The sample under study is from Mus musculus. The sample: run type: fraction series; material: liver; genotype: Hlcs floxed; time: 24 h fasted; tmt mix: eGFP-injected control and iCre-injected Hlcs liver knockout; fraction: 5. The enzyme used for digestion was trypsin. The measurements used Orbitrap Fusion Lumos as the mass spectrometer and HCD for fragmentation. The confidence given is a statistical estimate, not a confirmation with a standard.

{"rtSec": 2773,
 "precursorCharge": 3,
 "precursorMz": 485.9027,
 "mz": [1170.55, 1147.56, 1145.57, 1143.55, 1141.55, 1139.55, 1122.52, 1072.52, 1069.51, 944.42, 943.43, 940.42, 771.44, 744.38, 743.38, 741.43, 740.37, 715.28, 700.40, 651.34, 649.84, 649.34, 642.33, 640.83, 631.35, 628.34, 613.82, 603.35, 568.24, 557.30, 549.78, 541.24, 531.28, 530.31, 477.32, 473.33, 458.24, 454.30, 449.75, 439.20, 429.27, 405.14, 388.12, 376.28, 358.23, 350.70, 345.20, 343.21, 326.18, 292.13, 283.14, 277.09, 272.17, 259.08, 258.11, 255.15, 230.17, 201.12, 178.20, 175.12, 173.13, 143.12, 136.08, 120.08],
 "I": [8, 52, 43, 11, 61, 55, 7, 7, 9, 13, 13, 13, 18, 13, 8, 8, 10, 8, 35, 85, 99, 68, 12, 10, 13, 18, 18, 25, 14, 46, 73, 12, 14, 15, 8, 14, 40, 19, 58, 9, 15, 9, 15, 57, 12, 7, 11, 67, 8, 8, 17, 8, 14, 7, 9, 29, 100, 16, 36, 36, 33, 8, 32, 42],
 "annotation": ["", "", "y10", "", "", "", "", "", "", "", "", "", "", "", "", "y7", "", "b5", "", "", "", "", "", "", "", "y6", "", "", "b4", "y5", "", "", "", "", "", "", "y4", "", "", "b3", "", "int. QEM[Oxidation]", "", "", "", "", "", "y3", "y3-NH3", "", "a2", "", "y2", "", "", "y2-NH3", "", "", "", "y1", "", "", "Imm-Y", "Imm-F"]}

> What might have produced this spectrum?
FYQEM[Oxidation]LAVDAPR
P(correct): 99%

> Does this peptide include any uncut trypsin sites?
Zero.